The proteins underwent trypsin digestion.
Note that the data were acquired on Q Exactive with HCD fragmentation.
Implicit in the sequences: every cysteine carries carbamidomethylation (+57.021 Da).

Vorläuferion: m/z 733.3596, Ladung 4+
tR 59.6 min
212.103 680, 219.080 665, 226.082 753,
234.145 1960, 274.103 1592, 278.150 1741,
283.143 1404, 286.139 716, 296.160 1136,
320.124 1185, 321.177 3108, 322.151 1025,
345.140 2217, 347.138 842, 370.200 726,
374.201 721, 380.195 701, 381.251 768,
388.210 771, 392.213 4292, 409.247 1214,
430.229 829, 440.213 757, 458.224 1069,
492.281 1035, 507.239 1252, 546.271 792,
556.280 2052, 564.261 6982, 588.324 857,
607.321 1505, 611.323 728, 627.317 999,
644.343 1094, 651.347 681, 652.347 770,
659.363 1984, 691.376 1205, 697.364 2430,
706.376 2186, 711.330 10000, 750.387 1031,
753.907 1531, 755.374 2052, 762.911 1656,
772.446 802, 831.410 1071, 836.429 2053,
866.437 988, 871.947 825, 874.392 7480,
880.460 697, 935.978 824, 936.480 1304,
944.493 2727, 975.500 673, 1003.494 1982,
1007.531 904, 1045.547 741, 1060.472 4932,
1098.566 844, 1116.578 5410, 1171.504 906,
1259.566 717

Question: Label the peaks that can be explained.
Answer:
m/z 212.103: b3-H2O
m/z 219.080: int M(+15.99)A
m/z 234.145: y2
m/z 274.103: int TGD
m/z 278.150: int PPT-H2O
m/z 286.139: int GDI
m/z 296.160: int PPT
m/z 320.124: int FGD
m/z 321.177: y3
m/z 345.140: b4
m/z 347.138: int M(+15.99)AQ
m/z 374.201: y4-H2O
m/z 388.210: int HHL
m/z 392.213: y4
m/z 409.247: int LPPT
m/z 430.229: a5
m/z 440.213: b5-H2O
m/z 458.224: b5
m/z 507.239: y5
m/z 556.280: int PPTLM(+15.99)
m/z 564.261: y6
m/z 607.321: b12++
m/z 627.317: int PPTLM(+15.99)A
m/z 697.364: b14-H2O++
m/z 706.376: b14++
m/z 711.330: y7
m/z 753.907: b15-H2O++
m/z 762.911: b15++
m/z 836.429: b16++
m/z 866.437: b9
m/z 871.947: b17++
m/z 874.392: y8
m/z 935.978: b18++
m/z 936.480: b18++ isotope
m/z 975.500: a10
m/z 1003.494: b10
m/z 1060.472: y9
m/z 1098.566: b11-H2O
m/z 1116.578: b11
m/z 1171.504: y10-NH3
m/z 1259.566: y11

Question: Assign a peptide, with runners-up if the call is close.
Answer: ATGDIATVHHLPPTLM(+15.99)AQWYFGDASSK
Assignment confidence: 99%

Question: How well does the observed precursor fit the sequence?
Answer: Compared with the calculated m/z (733.3590), the error amounts to +0.8 ppm.

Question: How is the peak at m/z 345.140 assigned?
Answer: The peak at m/z 345.140 belongs to b4, i.e. the first 4 residues (ATGD), charge 1+.

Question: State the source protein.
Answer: Outer membrane protein W (ompW, P0A915), residues 90 to 116.

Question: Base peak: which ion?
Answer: Peak at m/z 711.330, assigned y7: the last 7 residues (FGDASSK), charge 1+.